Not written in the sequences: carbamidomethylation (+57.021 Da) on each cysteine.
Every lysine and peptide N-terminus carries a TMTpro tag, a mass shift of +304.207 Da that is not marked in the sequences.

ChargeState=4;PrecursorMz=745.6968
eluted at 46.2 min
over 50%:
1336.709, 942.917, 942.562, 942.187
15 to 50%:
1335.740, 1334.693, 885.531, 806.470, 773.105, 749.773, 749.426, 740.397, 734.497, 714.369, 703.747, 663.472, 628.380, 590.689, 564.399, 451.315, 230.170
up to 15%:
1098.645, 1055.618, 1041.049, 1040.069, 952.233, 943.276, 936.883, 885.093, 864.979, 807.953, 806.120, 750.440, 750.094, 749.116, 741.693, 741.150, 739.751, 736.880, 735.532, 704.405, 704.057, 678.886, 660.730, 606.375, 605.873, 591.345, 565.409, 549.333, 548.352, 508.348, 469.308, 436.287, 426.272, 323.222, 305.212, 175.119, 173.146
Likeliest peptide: KAEVEGKDLPEHAVLK
Confidence: 0.99
Could also be: none in contention
Modifications: only the fixed ones | Elemental formula: C110[13C]28H231N25[15N]8O37 | Calculated mass: 2978.7911 Da | Bonds covered: 9 of 15 | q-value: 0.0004 | Measured neutral mass: 2978.758 Da
What each peak is: {"y2+": 564.40, "y1+": 451.32, "b12+++": 749.43, "b13+++": 773.11, "y3+": 663.47, "b8++": 885.53, "y4+": 734.50, "b11+++": 703.75, "b9+++": 628.38, "b8+++": 590.69, "b14+++": 806.12, "y8++ isotope": 606.38, "y7++": 549.33, "y8++": 605.87, "intact tag": 305.21, "y5++": 436.29, "b3++": 469.31, "b10+++": 660.73}

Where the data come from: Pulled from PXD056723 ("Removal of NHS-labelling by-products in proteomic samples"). Organisms in this study: Homo sapiens and Bos taurus. Conditions of this sample: strain: Expi293; material: cell line tryptic peptides; treatment: Tris quench. Protein digestion was performed with trypsin. MS2 spectra: HCD, acquired on Orbitrap Ascend.